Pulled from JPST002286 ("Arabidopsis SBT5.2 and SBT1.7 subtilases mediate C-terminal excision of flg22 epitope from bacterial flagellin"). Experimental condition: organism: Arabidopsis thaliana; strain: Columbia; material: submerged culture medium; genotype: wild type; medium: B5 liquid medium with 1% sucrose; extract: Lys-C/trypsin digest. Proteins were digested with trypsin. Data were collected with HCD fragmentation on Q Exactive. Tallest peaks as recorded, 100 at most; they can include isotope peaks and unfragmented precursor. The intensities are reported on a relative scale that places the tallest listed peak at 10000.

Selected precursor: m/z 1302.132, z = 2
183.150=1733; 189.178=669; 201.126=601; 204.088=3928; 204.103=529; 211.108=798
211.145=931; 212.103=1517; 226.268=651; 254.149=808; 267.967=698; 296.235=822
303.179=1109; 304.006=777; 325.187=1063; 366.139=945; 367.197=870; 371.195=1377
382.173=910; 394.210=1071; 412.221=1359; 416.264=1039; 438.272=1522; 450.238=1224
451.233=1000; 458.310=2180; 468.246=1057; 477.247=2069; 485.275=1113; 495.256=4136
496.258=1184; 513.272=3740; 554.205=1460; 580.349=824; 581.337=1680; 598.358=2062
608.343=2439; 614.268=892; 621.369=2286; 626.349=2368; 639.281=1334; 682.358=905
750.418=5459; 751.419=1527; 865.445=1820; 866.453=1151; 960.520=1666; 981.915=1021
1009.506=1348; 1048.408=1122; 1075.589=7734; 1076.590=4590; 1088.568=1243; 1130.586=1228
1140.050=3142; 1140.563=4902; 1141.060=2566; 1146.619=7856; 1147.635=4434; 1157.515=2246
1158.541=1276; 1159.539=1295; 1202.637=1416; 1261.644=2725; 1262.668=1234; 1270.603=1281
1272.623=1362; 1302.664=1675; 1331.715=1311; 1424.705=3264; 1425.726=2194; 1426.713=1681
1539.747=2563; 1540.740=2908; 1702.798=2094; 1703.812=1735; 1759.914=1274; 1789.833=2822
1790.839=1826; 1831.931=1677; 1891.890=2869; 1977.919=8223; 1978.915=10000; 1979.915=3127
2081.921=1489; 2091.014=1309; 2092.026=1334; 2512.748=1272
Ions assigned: 458.310 y4, 621.369 y5 +Y, 750.418 y6 +E, 865.445 y7 +D, 1075.589 y9 +PI, 1146.619 y10 +A, 1261.644 y11 +D, 1424.705 y12 +Y, 1539.747 y13 +D, 1702.798 y14 +Y, 1789.833 y15 +S, 1977.919 y17 +ST, 2091.014 y18 +I, 513.272 b6, 626.349 b7 +I, 960.520 y8-H2O, 382.173 b5-H2O, 495.256 b6-H2O, 608.343 b7-H2O, 485.275 a6, 598.358 a7, 183.150 internal PL-CO, 211.145 internal PL, 212.103 internal GGP, 325.187 internal GGPL, 496.258 b6-H2O isotope, 751.419 y6 isotope, 866.453 y7 isotope, 1076.590 y9 isotope, 1540.740 y13 isotope, 1703.812 y14 isotope, 1790.839 y15 isotope, 1978.915 y17 isotope, 1979.915 y17 2nd isotope, 2092.026 y18 isotope
Best candidate: TSGGPLISTSYDYDAPIDEYGLLR (0.99)
PTMs: none; Theoretical neutral mass: 2602.2439 Da; Explained intensity: 57%; Bonds covered: 13 of 23; Neutral mass: 2602.249 Da; Order not fixed by the main ion series: T1-L6, S8-T9, P16-I17, G21-R24